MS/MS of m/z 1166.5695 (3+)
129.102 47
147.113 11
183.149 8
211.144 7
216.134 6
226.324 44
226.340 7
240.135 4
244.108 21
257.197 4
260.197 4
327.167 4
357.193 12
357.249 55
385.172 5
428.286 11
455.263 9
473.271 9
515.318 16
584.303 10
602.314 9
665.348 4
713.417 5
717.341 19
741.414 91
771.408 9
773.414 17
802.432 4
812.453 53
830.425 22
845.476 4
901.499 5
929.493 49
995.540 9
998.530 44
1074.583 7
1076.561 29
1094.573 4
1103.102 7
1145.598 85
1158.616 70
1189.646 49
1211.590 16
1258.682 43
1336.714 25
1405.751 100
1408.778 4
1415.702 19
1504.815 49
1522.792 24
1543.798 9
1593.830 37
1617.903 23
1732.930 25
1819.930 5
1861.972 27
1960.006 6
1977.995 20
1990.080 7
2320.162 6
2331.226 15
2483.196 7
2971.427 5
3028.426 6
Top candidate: GWLLGPNNYYSFASQQQKPEDSTIPSTELAR, 90%
Monoisotopic mass: 3496.6899 Da | Explained intensity: 8% | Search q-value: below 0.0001 | Protein: 26S proteasome non-ATPase regulatory subunit 8 (Psmd8, F1LMQ3) | Residues the ladder does not order: G1-W2, P6-Y9, S11-Q17, P19-D21, S22-I24, P25-R31
Peak assignments:
b2 244.11
y13 1415.70
y7 773.41
b3 357.19
y14 1543.80
y22 2483.20
y10 1074.58
y27 3028.43
y21 2320.16
y26 2971.43

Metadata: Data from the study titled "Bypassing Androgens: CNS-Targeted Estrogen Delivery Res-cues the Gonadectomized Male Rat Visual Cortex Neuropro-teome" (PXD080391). Source species: Rattus norvegicus. The study asks how androgen deprivation by orchiectomy changes the visual cortex proteome of male Brown Norway rats. It also tests whether brain-targeted estradiol delivery from DHED prodrug eye drops reverses these changes. The discovery comparison is intact (naive) versus orchiectomized rats, n=5 each; a second set compares orchiectomized rats given DHED or vehicle eye drops for 21 days. Conditions of this sample: strain: Brown Norway; material: visual cortex; treatment: orchiectomy. Proteins were proteolysed with trypsin. Mass spectrometer used: Orbitrap Exploris 480.